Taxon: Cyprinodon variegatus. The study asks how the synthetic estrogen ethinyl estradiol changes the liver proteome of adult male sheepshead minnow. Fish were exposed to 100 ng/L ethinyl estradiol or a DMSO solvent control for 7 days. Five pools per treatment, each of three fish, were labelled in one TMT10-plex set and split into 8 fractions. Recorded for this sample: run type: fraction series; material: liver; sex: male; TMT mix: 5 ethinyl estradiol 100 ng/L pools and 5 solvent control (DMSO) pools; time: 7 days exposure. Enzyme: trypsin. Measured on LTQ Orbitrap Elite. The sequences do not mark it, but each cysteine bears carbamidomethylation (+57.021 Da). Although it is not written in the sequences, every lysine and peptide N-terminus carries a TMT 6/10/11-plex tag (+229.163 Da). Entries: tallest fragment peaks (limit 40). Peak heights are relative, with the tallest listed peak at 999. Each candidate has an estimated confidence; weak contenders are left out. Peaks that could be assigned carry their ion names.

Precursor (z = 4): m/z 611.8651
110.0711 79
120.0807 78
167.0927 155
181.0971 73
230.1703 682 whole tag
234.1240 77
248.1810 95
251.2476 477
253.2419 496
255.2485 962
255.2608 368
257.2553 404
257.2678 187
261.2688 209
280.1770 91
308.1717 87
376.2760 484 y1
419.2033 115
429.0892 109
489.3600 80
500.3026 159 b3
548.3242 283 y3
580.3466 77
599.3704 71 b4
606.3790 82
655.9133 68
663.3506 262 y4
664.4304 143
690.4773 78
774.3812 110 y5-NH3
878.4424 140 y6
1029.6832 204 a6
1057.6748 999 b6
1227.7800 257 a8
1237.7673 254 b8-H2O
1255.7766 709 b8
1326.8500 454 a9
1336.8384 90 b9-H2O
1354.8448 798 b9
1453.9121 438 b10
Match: VGNVTKPTVVISQDGDK (99%)
Modified residues: only the fixed ones | Monoisotopic mass: 2443.4255 Da | Precursor mass error: +2.4 ppm | Share of listed intensity explained: 58% | Bond coverage: 10 of 16 | Protein: Cellular retinoic acid-binding protein 1 (A0A3Q2DP56) | Species: Cyprinodon variegatus | Neutral mass: 2443.431 Da